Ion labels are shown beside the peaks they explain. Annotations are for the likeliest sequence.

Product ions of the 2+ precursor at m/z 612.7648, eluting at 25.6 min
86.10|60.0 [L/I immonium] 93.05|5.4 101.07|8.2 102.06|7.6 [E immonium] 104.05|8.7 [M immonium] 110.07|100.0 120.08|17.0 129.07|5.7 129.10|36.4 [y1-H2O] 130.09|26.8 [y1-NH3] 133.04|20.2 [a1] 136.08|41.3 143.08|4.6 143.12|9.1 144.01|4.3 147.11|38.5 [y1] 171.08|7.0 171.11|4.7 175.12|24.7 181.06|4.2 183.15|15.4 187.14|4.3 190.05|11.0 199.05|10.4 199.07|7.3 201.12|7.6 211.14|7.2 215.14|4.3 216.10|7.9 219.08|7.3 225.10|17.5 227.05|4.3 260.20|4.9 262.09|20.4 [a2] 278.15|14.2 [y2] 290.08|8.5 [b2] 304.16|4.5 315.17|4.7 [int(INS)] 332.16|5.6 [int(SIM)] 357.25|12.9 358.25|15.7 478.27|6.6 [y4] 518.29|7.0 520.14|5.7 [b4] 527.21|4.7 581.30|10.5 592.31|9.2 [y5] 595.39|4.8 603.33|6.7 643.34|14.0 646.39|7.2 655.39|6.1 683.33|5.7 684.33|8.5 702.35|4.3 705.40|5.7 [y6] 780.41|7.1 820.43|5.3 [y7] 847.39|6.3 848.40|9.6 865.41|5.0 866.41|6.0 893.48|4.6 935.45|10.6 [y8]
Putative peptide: C(cam)EDDINSIMK - very strong, 99%
Modifications: carbamidomethylation on C1
Molecular formula: C48H81N13O20S2
Monoisotopic mass: 1223.5162 Da
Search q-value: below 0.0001
Species: Echinococcus multilocularis
Precursor neutral mass: 1223.515 Da
Order not shown by the fragments: C1-E2, S7-I8

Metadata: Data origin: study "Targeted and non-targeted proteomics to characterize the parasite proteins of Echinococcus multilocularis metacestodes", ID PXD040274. The sample material stems from Echinococcus multilocularis. The sample: material: metacestode vesicle tissue; method: nanoLC C18, Q Exactive, data-dependent label-free. The digestion used trypsin. How were the ions fragmented? By HCD.